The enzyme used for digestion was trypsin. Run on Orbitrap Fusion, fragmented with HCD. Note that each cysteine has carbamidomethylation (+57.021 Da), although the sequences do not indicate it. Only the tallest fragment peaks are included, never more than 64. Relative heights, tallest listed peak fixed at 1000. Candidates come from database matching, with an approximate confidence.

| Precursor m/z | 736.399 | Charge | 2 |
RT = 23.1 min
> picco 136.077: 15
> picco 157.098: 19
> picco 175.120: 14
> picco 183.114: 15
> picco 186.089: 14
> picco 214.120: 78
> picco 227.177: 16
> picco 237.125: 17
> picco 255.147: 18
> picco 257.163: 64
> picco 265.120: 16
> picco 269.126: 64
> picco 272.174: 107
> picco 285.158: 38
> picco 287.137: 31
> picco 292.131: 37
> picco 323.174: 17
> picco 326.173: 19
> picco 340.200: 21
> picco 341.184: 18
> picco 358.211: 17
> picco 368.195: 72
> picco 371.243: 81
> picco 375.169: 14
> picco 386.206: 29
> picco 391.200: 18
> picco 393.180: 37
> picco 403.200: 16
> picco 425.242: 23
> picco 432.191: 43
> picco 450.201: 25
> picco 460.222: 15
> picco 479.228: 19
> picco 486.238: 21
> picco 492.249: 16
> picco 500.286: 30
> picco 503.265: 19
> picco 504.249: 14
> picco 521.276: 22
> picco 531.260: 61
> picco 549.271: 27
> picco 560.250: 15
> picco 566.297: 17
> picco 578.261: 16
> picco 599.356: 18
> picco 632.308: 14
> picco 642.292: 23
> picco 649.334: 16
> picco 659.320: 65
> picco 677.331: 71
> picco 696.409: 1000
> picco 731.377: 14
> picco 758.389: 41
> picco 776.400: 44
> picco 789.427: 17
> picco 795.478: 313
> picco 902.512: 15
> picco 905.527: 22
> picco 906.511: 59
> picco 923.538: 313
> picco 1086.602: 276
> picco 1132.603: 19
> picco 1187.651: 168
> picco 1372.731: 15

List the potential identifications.
VGGATYQVPVEVPR
Estimated confidence: 99%

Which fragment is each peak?
imm. Y: 136.077
b2: 157.098
y1: 175.120
int(GGA): 186.089
b3: 214.120
int(TY-CO): 237.125
y2-NH3: 255.147
a4: 257.163
int(TY): 265.120
y2: 272.174
b4: 285.158
int(GGAT): 287.137
int(YQ): 292.131
int(PVE): 326.173
a5: 358.211
b5-H2O: 368.195
y3: 371.243
int(TYQ-H2O): 375.169
b5: 386.206
int(YQV): 391.200
int(TYQ): 393.180
int(VPVE): 425.242
int(TYQV): 492.249
y4: 500.286
a6: 521.276
b6-H2O: 531.260
b6: 549.271
y5: 599.356
a7: 649.334
b7-H2O: 659.320
b7: 677.331
y6: 696.409
b8-H2O: 758.389
b8: 776.400
y7: 795.478
y8-H2O: 905.527
y8-NH3: 906.511
y8: 923.538
y9: 1086.602
y10: 1187.651
y13: 1372.731

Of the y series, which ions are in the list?
y1, y2, y3, y4, y5, y6, y7, y8, y9, y10 and y13.

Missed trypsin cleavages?
None present.

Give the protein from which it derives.
Small ribosomal subunit protein uS7 (rpsG, Q1Q142, Kuenenia stuttgartiensis), residues 81 to 94.